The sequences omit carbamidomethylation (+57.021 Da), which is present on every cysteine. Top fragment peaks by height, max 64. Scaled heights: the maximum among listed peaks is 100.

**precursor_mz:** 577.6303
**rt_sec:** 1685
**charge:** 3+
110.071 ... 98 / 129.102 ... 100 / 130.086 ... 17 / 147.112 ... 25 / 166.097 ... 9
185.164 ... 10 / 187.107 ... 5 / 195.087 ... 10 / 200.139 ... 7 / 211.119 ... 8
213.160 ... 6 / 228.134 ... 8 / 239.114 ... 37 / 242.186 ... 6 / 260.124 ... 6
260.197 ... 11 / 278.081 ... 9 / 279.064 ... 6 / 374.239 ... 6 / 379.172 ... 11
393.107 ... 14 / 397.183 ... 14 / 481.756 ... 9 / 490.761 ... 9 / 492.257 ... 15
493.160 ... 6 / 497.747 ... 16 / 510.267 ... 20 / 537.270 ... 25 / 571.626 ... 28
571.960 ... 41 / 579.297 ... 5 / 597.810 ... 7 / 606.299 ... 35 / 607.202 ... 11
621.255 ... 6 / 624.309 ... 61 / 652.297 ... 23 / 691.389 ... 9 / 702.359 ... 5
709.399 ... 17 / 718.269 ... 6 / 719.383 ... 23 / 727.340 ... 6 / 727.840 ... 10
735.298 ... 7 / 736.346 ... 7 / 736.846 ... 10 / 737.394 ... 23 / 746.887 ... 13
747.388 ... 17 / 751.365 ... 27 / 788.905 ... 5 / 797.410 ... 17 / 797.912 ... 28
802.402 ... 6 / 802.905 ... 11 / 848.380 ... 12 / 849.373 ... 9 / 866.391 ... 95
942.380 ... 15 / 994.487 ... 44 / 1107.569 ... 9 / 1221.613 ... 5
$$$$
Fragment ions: 147.112 y1 +K, 260.197 y2 +I, 374.239 y3 +N, 537.270 y4 +M(diox), 652.297 y5 +D, 751.365 y6 +V, 866.391 y7 +D, 994.487 y8 +K, 497.747 y8²⁺, 1107.569 y9 +I, 1221.613 y10 +N, 746.887 y13²⁺ +GTL, 797.410 y14²⁺ +T, 239.114 b2 +HT, 397.183 b4 +GT, 510.267 b5 +L, 624.309 b6 +N, 737.394 b7 +I, 490.761 b9²⁺ +KD, 597.810 b11²⁺ +VD, 736.346 b13²⁺ +M(diox)N, 129.102 y1-H2O, 130.086 y1-NH3, 242.186 y2-H2O, 848.380 y7-H2O, 849.373 y7-NH3, 379.172 b4-H2O, 492.257 b5-H2O, 606.299 b6-H2O, 719.383 b7-H2O, 481.756 b9-H2O²⁺, 727.340 b13-H2O²⁺, 211.119 a2, 709.399 a7, 571.626 precursor-H2O³⁺, 200.139 int. LN-CO, 228.134 int. LN, 260.124 int. TGT, 278.081 int. M(diox)N, 279.064 int. DM(diox), 393.107 int. DM(diox)N, 493.160 int. DVDM(diox), 110.071 Imm-H, 571.960 precursor-H2O³⁺ isotope, 727.840 b13-H2O²⁺ isotope, 736.846 b13²⁺ isotope, 747.388 y13²⁺ isotope, 797.912 y14²⁺ isotope
Sequence: HTGTLNIKDVDM(diox)NIK
Confidence in the match: 90%
Modifications: dioxidation on M12
Calculated mass: 1729.8669 Da
Mass error: +1.3 ppm
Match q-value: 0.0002
Stretches of unproven order: G3-T4

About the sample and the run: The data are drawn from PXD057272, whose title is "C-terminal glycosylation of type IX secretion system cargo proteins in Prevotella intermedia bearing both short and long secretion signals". The biological source of the sample is Prevotella intermedia ATCC 25611 = DSM 20706. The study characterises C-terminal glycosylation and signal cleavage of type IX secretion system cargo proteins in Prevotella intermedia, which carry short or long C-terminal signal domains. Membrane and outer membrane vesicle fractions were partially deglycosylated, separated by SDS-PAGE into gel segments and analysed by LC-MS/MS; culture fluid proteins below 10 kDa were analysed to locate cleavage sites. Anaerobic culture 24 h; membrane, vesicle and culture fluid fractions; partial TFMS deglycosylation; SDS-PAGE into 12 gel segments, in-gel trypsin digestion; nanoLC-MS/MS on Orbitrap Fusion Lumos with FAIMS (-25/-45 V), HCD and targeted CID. The sample: strain: ATCC 25611; medium: brain-heart infusion and tryptic soy broth with hemin, vitamin K and cysteine; time: 24 h growth. For digestion, trypsin was used. The data come from Orbitrap Fusion Lumos.